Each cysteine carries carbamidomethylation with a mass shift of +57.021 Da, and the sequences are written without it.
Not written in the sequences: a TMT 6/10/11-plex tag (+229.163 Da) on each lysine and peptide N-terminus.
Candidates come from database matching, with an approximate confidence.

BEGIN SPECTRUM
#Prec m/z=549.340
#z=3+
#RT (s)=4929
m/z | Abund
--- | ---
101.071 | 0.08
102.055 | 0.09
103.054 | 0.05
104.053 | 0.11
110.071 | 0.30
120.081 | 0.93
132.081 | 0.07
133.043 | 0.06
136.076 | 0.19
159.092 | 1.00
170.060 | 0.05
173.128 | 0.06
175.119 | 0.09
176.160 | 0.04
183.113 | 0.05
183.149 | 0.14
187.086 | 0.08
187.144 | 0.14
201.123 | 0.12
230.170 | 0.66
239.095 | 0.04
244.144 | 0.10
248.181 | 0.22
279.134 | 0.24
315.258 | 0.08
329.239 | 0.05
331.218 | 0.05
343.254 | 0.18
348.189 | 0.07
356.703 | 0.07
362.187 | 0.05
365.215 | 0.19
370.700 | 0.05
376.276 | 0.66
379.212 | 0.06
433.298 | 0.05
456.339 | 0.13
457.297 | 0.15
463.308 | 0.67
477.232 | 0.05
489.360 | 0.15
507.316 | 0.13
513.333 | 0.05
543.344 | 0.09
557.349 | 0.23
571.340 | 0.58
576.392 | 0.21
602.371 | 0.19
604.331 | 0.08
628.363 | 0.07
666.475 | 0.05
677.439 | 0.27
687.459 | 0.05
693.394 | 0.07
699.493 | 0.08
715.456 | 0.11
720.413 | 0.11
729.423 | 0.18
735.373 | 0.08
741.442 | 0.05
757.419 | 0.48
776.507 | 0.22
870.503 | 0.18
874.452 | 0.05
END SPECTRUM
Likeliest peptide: INNWIVTLSK, probability 99%
PTMs: only the fixed ones | Monoisotopic mass: 1644.9969 Da | Explained intensity: 51% | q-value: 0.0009 | Taxon: Oreochromis niloticus | Precursor neutral mass: 1644.998 Da | Order taken from the database: none
Explained peaks:
m/z 159.092: imm(W)
m/z 463.308: y2
m/z 376.276: y1
m/z 230.170: whole tag
m/z 571.340: b3
m/z 757.419: b4
m/z 677.439: y4
m/z 776.507: y5
m/z 576.392: y3
m/z 343.254: b1
m/z 729.423: a4
m/z 870.503: b5
m/z 457.297: b2
m/z 201.123: internal VT
m/z 315.258: a1
m/z 173.128: internal VT-CO
m/z 183.113: internal VT-H2O

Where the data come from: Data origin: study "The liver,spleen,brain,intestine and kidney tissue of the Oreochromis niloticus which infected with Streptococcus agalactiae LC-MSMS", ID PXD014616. The sample was prepared from Oreochromis niloticus niloticus. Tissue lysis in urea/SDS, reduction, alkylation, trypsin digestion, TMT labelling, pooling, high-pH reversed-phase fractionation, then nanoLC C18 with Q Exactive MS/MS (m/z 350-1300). The sample: fraction: 10. enzyme=trypsin. Run on Q Exactive, fragmented with HCD.